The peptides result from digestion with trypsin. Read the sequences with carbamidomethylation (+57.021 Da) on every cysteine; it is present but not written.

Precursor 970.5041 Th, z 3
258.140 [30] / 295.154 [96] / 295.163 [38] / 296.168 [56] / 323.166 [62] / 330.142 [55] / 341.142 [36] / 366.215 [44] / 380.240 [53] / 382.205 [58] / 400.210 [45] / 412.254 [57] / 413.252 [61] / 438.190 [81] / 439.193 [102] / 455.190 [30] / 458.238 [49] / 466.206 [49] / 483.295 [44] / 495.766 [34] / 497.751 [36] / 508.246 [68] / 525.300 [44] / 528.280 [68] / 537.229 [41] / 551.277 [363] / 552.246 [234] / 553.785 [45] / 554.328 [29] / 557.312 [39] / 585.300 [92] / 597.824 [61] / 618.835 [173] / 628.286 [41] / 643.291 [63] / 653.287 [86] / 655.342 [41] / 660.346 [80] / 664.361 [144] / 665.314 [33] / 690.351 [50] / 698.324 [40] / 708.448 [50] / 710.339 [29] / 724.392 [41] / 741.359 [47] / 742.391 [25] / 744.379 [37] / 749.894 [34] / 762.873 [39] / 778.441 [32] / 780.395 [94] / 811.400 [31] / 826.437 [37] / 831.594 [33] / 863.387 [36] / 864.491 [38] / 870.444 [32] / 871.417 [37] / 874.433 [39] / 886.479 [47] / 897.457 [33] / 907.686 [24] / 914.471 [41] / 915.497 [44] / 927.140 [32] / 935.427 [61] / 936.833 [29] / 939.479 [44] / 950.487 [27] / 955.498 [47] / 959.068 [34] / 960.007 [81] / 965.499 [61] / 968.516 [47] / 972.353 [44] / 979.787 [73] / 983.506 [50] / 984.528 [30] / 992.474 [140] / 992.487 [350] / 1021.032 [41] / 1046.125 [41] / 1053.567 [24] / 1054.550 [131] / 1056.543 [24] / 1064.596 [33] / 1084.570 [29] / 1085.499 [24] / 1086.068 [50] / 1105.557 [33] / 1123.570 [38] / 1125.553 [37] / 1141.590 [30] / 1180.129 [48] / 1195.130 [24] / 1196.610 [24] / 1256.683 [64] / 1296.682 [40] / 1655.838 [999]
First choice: SAQLGDAVQLASLPPAGDILPNKTPCYI
Reliability: 0.90
PTMs: only the fixed ones
Elemental formula: C129H209N33O41S
Calculated monoisotopic mass: 2908.5004 Da
Intensity explained: 41%
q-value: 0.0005
Protein match: Chymotrypsin-like elastase family member 3A (CELA3A, P09093)
Location: 132-159
Protein's organism: Homo sapiens
Residues whose order the peaks leave open: S1-V8, P14-I19, P21-K23, Y27-I28
Annotated peaks: y2 (295.163), int. PAGD (341.142), b4-H2O (382.205), int. AVQL (412.254), y3 (455.190), int. PPAGDI (551.277), y4 (552.246), y5 (653.287), int. PNKTPC (698.324), b9 (870.444), y18-NH3++ (955.498), b10-H2O (965.499), b10 (983.506), y8 (992.487), b11 (1054.550), y20++ (1084.570), y9 (1105.557), b12-H2O (1123.570), b12 (1141.590), y15 (1655.838)